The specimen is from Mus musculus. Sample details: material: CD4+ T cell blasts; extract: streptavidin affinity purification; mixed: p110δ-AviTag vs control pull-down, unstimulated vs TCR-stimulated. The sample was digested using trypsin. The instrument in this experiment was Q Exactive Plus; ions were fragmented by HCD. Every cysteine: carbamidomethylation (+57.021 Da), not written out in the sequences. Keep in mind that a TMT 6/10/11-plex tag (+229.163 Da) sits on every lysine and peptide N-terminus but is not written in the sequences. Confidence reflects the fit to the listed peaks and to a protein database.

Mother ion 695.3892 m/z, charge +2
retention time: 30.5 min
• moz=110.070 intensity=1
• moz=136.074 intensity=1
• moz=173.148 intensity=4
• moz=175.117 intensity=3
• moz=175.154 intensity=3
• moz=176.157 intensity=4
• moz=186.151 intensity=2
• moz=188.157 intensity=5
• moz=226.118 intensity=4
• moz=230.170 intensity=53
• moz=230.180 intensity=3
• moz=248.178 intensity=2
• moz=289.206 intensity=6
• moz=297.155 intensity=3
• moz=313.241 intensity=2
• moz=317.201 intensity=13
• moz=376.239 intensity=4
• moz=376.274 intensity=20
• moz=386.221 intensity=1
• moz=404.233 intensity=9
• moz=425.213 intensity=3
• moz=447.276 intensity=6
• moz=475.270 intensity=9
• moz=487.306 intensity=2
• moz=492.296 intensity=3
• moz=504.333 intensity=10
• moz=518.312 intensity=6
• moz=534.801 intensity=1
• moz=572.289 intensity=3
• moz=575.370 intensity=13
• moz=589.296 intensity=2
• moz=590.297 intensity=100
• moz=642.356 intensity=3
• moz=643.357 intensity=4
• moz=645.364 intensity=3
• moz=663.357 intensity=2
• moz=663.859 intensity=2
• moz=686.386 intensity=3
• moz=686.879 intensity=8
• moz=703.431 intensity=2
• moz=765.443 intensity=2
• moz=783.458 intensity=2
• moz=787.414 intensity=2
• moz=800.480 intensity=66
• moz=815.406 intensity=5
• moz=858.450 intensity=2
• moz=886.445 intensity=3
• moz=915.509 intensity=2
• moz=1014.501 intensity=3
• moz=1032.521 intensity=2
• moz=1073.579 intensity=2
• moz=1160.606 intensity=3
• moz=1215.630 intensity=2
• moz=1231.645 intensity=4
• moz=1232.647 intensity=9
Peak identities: 590.297 = b4; 800.480 = y5; 230.170 = whole tag; 376.274 = y1; 575.370 = y3; 317.201 = b1; 504.333 = y2; 404.233 = b2; 475.270 = b3; 686.879 = precursor-17^2; 447.276 = a3; 289.206 = a1; 815.406 = b6; 226.118 = internal PQ; 376.239 = a2; 686.386 = precursor-18^2; 886.445 = b7; 297.155 = internal PQA; 1014.501 = b8; 572.289 = b4-18; 425.213 = internal PQAQ; 487.306 = y2-17; 915.509 = y6; 703.431 = y4; 787.414 = a6; 783.458 = y5-17; 1073.579 = y8; 858.450 = a7; 386.221 = b2-18
Peptide: SSADPQAQK, 99%
Molecular formula: C53[13C]8H102N14[15N]2O20; Mass error: -1.9 ppm; Share of listed intensity explained: 83%; Bond coverage: 8 of 8; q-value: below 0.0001; Source protein: Heat shock 70 kDa protein 14 (Hspa14, Q99M31); Species: Mus musculus; Measured neutral mass: 1388.764 Da; Order not shown by the fragments: none